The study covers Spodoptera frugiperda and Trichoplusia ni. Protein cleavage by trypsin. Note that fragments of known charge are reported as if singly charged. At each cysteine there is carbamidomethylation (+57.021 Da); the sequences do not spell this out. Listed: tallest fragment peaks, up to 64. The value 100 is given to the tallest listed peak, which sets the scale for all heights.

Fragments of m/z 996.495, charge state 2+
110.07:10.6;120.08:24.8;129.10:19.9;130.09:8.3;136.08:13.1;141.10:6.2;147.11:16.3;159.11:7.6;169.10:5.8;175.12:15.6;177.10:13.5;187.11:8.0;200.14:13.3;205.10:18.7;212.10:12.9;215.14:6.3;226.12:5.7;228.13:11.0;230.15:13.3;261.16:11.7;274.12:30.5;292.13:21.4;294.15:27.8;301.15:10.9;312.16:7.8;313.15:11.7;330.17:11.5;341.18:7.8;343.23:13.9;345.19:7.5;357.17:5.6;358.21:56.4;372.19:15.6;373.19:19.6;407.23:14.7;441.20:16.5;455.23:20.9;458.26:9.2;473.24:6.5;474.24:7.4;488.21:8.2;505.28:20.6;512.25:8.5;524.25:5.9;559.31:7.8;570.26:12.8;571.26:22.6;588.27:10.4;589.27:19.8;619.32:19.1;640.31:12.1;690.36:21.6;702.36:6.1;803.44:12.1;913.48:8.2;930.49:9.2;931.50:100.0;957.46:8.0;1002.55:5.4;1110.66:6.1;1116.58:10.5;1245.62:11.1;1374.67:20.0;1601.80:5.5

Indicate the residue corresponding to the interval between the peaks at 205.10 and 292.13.
The difference is 87.03, which corresponds to serine (S), residue mass 87.03.

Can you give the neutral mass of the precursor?
1990.975 Da, obtained as 2 × (m/z − 1.00728).

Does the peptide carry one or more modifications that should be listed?
No modifications to list.

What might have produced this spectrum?
1) GFSVNIEENAGALANFPNK (0.99)

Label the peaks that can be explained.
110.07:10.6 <unassigned>;120.08:24.8 <imm F>;129.10:19.9 <y(1)-H2O>;130.09:8.3 <y(1)-NH3>;136.08:13.1 <unassigned>;141.10:6.2 <unassigned>;147.11:16.3 <y(1)>;159.11:7.6 <internal SV-CO>;169.10:5.8 <internal SV-H2O>;175.12:15.6 <unassigned>;177.10:13.5 <a(2)>;187.11:8.0 <internal SV>;200.14:13.3 <internal NI-CO>;205.10:18.7 <b(2)>;212.10:12.9 <internal PN>;215.14:6.3 <unassigned>;226.12:5.7 <unassigned>;228.13:11.0 <internal NI>;230.15:13.3 <unassigned>;261.16:11.7 <y(2)>;274.12:30.5 <b(3)-H2O>;292.13:21.4 <b(3)>;294.15:27.8 <unassigned>;301.15:10.9 <internal SVN>;312.16:7.8 <unassigned>;313.15:11.7 <unassigned>;330.17:11.5 <unassigned>;341.18:7.8 <y(3)-NH3>;343.23:13.9 <unassigned>;345.19:7.5 <unassigned>;357.17:5.6 <unassigned>;358.21:56.4 <y(3)>;372.19:15.6 <unassigned>;373.19:19.6 <unassigned>;407.23:14.7 <unassigned>;441.20:16.5 <unassigned>;455.23:20.9 <unassigned>;458.26:9.2 <unassigned>;473.24:6.5 <unassigned>;474.24:7.4 <unassigned>;488.21:8.2 <b(5)-NH3>;505.28:20.6 <y(4)>;512.25:8.5 <unassigned>;524.25:5.9 <unassigned>;559.31:7.8 <unassigned>;570.26:12.8 <unassigned>;571.26:22.6 <unassigned>;588.27:10.4 <unassigned>;589.27:19.8 <unassigned>;619.32:19.1 <y(5)>;640.31:12.1 <unassigned>;690.36:21.6 <y(6)>;702.36:6.1 <unassigned>;803.44:12.1 <y(7)>;913.48:8.2 <unassigned>;930.49:9.2 <unassigned>;931.50:100.0 <y(9)>;957.46:8.0 <unassigned>;1002.55:5.4 <unassigned>;1110.66:6.1 <unassigned>;1116.58:10.5 <y(11)>;1245.62:11.1 <y(12)>;1374.67:20.0 <y(13)>;1601.80:5.5 <y(15)>

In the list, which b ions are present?
b2 and b3.

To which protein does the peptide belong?
NAD(P) transhydrogenase, mitochondrial (LOC118262413, A0A9R0CUD9, Spodoptera frugiperda), residues 69 to 87 (shared; other genes: 2).

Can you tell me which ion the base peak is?
mz=931.50; ion=y(9); description=the last 9 residues (GALANFPNK), charge 1+

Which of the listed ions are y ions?
y1, y2, y3, y4, y5, y6, y7, y9, y11, y12, y13 and y15.